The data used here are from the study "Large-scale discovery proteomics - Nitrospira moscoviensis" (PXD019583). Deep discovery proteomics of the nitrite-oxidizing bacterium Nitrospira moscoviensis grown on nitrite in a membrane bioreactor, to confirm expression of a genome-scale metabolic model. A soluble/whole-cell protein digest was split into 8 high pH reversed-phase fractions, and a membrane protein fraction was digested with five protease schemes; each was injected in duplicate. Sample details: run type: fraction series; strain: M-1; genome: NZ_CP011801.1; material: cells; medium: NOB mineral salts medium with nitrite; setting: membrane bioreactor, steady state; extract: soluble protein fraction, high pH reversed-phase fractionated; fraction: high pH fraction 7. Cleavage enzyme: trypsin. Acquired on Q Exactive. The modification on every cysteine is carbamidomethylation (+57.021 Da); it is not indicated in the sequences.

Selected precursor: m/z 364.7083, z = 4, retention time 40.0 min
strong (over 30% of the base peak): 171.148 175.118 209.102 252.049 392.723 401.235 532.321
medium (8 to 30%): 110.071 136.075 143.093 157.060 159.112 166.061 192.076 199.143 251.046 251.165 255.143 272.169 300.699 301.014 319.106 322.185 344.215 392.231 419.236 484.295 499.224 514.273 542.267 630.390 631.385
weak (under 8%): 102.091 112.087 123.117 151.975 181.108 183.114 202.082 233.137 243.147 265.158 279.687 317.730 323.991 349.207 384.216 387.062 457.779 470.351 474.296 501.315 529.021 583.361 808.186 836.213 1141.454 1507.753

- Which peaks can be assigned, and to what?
  110.07	imm. H
112.09	imm. R-NH3
136.08	imm. Y
175.12	y1
181.11	a2
209.10	b2
251.17	y4 2+
300.70	y5 2+
322.19	b3
344.22	y6 2+
392.23	y7-H2O 2+
392.72	y7-NH3 2+
401.24	y7 2+
457.78	y8 2+
484.30	y4-NH3
514.27	a5
542.27	b5
583.36	y5-NH3

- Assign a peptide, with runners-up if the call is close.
  - AHLYGLNSVGLRR, almost certain, 99%